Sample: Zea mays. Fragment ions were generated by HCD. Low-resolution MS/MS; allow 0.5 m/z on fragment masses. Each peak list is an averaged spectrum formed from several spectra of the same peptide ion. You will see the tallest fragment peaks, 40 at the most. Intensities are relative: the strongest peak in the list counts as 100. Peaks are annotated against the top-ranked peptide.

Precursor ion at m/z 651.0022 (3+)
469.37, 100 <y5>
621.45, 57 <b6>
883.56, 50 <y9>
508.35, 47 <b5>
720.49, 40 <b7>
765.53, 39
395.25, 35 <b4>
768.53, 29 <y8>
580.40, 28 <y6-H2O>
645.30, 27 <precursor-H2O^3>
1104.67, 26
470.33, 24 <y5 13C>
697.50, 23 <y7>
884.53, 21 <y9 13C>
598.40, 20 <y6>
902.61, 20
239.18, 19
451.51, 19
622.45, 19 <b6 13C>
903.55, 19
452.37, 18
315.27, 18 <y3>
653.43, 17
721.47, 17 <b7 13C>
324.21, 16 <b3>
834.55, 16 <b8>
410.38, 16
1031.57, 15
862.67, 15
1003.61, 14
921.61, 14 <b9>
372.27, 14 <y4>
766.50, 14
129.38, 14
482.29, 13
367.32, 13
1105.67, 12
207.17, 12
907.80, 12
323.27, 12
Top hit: DAHAILVNSFDAVEPGPAK
Probability correct: 99%
Competing matches: -
Chemical formula: C87H135N23O28 | Theoretical neutral mass: 1949.9847 Da | Explained intensity: 65% | Bonds covered: 14 of 18